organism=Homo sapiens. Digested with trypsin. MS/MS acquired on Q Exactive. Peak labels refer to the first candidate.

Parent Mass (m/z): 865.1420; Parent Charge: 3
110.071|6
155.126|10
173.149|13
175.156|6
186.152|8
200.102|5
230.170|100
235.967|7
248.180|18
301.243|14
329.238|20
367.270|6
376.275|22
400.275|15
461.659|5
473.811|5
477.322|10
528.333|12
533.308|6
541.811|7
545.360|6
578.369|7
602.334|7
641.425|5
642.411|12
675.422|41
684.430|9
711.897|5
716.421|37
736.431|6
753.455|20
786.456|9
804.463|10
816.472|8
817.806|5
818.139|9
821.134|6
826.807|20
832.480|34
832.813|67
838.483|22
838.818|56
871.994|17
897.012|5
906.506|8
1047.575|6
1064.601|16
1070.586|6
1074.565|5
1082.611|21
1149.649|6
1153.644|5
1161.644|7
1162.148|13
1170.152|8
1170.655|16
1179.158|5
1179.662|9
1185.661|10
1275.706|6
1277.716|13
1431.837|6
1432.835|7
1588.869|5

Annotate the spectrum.
y_1 +K[TMT6plex] at 376.275, y_2 +T at 477.322, y_3 +T at 578.369, y_4 +P at 675.422, y_5 +E at 804.463, y_11 at 1431.837, y_11++ at 716.421, y_14++ +PVD at 871.994, b_1 +[TMT6plex]-V at 329.238, b_2 +A at 400.275, b_3 +Q at 528.333, b_4 +R at 684.430, y_5-H2O at 786.456, y_15-H3PO4++ at 906.506, b_5-H3PO4 at 753.455, b_8-H3PO4 at 1064.601, b_12-H3PO4++ at 711.897, a_1 at 301.243, p-H3PO4+++ at 832.480, cleaved tag at 230.170, p-H3PO4+++ M+1 at 832.813, y_11 M+1 at 1432.835

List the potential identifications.
1. [TMT6plex]-VAQRS[Phospho]PVDSGTILREPTTK[TMT6plex], probability 98%

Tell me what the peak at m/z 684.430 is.
The peak at m/z 684.430 is b_4: the first 4 residues (VAQR), charge 1+.

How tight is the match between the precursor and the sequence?
Using the theoretical m/z of 865.1420, one obtains an error of 0.0 ppm.

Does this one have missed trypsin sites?
2, on the C-terminal side of R4 and R14.